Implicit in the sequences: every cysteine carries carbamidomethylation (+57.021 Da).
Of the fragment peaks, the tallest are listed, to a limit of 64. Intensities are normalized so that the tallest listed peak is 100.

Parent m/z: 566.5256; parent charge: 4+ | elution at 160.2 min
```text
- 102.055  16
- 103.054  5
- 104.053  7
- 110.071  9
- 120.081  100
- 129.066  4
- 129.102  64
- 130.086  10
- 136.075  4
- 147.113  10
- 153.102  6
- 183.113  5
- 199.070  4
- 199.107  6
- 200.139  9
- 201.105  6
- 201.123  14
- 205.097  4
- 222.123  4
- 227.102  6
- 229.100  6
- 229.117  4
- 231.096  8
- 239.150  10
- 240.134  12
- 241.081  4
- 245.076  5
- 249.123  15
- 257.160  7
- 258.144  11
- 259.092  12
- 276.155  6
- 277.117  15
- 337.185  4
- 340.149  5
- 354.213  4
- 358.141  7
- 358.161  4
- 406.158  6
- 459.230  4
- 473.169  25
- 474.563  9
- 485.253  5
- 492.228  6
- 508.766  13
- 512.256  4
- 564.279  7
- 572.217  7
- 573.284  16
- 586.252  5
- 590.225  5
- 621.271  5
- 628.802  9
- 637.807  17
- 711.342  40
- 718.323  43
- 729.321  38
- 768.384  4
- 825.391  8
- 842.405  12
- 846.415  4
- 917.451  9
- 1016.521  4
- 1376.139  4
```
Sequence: KQPMEDIFEEVAKPESEEK (0.99)
Modified residues: none; Elemental formula: C98H155N23O36S; Theoretical neutral mass: 2262.0726 Da; Mass error: +0.3 ppm; Bond coverage: 16 of 18; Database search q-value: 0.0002; Precursor neutral mass: 2262.073 Da; Stretches of unproven order: K1-Q2, S16-E17
Fragment ions:
102.055: imm(E)
104.053: imm(M)
120.081: b2-H2O^2
129.102: y1-H2O
130.086: y1-NH3
147.113: y1
199.107: internal PE-CO
200.139: internal AK
201.105: internal PM-CO
201.123: internal DI-CO
227.102: internal PE
229.100: internal PM
229.117: internal DI
231.096: internal EE-CO
239.150: b2-H2O
240.134: b2-NH3
241.081: internal EE-H2O
245.076: internal ED
249.123: internal FE-CO
257.160: b2
258.144: y2-H2O
259.092: internal EE
276.155: y2
277.117: internal FE
337.185: b3-NH3
340.149: internal EDI-H2O
354.213: b3
358.141: internal PME
358.161: internal EDI
406.158: internal FEE
459.230: y8^2
473.169: internal PMED
474.563: y12^3
485.253: b4
492.228: y4
508.766: y9^2
512.256: y13^3
564.279: y10-H2O^2
572.217: internal PESEE
573.284: y10^2
586.252: internal PMEDI
621.271: y5
628.802: y11-H2O^2
637.807: y11^2
711.342: y12^2
718.323: y6
729.321: b6
825.391: y14^2
842.405: b7
846.415: y7
917.451: y8
1016.521: y9

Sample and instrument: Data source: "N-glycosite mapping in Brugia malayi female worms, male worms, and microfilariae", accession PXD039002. Sample origin: Brugia malayi. Worm lysis in SDS/DTT, FASP trypsin digestion, optional Fbs1-GYR N-glycopeptide enrichment, PNGase F deglycosylation in 18O water; nanoLC C18 (Aurora 25 cm) 180 min gradient, Q Exactive, top-10 stepped-energy HCD, technical triplicates. Conditions of this sample: material: whole worms; time: adult male; treatment: PNGase F deglycosylation in 18O water; extract: total tryptic peptides (no enrichment). The digestion used trypsin. The experiment used Q Exactive as its mass spectrometer.